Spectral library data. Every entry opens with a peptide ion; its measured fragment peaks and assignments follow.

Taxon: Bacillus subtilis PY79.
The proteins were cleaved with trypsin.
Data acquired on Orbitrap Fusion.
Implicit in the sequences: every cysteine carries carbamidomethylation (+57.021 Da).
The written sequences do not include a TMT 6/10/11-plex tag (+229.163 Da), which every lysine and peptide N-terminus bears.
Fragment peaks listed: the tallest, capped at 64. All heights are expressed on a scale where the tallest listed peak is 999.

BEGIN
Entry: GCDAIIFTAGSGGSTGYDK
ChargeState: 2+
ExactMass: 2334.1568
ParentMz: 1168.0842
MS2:
150.096   25
150.117   22
150.126   24
176.160   38
178.233   43
188.160   47
230.170   298 "intact tag"
248.181   14
259.198   14 "a1"
259.267   999
287.192   33 "b1"
347.103   19 "internal CDA"
376.277   300 "y1"
419.229   47 "a2"
447.223   41 "b2"
464.249   16
465.236   11
490.266   53
491.304   64 "y2"
561.248   25
562.251   675 "b3"
605.293   53 "a4"
633.288   506 "b4"
654.369   31 "y3"
711.390   78 "y4"
717.370   12
718.377   185 "a5"
745.378   12
746.373   446 "b5"
812.437   57 "y5"
831.462   35 "a6"
858.461   11
859.457   217 "b6"
899.472   36 "y6"
956.489   35 "y7"
978.530   29 "a7"
1006.526   112 "b7"
1013.512   54 "y8"
1063.551   18
1089.562   36 "b8-H2O"
1100.545   21 "y9"
1107.573   36 "b8"
1139.563   11 "y10-H2O"
1157.567   74 "y10"
1178.616   16 "b9"
1228.603   50 "y11"
1235.629   15 "b10"
1329.654   44 "y12"
1476.713   21 "y13"
2334.166   53
END
Confidence: very strong